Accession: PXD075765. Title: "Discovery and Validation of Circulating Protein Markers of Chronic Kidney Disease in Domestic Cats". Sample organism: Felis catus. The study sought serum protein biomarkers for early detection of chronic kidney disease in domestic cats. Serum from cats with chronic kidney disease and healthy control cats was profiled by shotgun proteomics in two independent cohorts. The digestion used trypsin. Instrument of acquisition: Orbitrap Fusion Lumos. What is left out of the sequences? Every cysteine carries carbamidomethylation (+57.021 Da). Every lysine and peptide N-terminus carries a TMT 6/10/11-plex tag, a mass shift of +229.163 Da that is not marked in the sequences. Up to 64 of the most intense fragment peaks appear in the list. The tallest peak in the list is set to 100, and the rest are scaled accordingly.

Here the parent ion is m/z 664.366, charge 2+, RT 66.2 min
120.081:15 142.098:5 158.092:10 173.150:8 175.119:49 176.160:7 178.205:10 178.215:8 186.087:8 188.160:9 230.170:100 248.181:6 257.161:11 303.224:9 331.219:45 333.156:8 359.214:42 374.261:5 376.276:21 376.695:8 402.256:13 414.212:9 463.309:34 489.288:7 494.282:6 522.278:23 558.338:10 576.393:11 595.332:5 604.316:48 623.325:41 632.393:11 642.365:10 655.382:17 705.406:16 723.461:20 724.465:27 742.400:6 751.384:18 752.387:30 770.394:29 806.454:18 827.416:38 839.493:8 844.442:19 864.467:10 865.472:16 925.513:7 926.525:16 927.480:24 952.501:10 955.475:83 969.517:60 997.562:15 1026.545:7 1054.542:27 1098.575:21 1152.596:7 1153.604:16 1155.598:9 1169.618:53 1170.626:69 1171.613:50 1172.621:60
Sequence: EYTFGQVVR (0.99)
Modifications: only the fixed ones
Molecular formula: C58[13C]4H95N14[15N]O17
Calculated monoisotopic mass: 1326.7135 Da
Matched intensity: 51%
Protein: Sushi domain-containing protein (CFH, A0ABI7ZF47)
Position in protein: 167-175
Organism: Felis catus
Interpreted peaks:
120.081	Imm-F
158.092	y1-17
175.119	y1
186.087	internal GQ
230.170	cleaved tag
257.161	y2-17
331.219	a1
333.156	internal FGQ
359.214	b1
494.282	a2
522.278	b2
558.338	y5
595.332	a3
623.325	b3
705.406	y6
742.400	a4
752.387	b4-18
770.394	b4
806.454	y7
827.416	b5
927.480	a6
955.475	b6
969.517	y8
1026.545	a7
1054.542	b7
1153.604	b8
Another precursor seems to contribute: TASDFISK [z=2] - y1 376.276, b2 402.256, y2 463.309, b3 489.288, y3 576.393, b4 604.316, y4 723.461, b5 751.384, b6 864.467